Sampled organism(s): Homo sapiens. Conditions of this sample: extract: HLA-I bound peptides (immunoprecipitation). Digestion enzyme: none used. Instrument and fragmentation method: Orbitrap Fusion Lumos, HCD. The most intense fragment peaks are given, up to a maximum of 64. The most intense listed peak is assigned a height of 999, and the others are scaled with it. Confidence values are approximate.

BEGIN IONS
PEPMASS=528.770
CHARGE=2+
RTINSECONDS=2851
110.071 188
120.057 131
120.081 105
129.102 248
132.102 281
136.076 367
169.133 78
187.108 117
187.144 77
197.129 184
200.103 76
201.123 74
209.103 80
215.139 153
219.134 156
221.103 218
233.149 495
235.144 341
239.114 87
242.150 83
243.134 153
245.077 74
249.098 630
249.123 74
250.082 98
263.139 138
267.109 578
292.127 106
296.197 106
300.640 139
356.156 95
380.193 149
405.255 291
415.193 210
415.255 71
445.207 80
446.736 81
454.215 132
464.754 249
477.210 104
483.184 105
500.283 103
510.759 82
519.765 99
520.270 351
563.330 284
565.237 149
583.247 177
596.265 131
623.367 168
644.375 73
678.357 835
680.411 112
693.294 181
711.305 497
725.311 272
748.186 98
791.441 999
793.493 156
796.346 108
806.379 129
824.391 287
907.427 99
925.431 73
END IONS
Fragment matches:
y1 132.102
y2 233.149
b2 267.109
b5 583.247
b5++ 292.127
b6 711.305
b6++ 356.156
b7 824.391
b8 925.431
y2-H2O 215.139
b2-H2O 249.098
b5-H2O 565.237
b6-H2O 693.294
b7-H2O 806.379
b8-H2O 907.427
b8-H2O++ 454.215
a2 239.114
precursor-H2O++ 519.765
int STQQ 445.207
imm H 110.071
Candidates, best first:
  EHSTQQLTL	99%
Molecular formula: C44H73N13O17; Share of listed intensity explained: 36%; Bonds covered: 5 of 8; Source protein: Metal transporter CNNM1 (CNNM1, Q9NRU3); Residues: 874-882; Organism: Homo sapiens; Observed mass: 1055.525 Da; Order not shown by the fragments: E1-H2, S3-Q5